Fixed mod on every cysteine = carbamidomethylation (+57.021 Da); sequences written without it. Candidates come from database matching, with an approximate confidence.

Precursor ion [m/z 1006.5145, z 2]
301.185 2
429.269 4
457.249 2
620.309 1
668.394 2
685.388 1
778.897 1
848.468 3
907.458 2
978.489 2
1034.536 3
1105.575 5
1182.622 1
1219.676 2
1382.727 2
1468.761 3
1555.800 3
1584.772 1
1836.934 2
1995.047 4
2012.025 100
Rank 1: ASQGISSYLAWYQQKPGK [highly likely]
Modifications: none
Error: -0.9 ppm
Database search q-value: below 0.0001
Identified fragments: 301.185 [y3] | 685.388 [y6] | 848.468 [y7] | 1034.536 [y8] | 1105.575 [y9] | 1468.761 [y12] | 1555.800 [y13] | 457.249 [b5] | 907.458 [b9] | 978.489 [b10] | 1836.934 [y16-17] | 2012.025 [precursor]

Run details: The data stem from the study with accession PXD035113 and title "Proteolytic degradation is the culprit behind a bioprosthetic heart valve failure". Species sampled: Homo sapiens. Peptides were generated by digestion with trypsin. The measurements were made on maXis.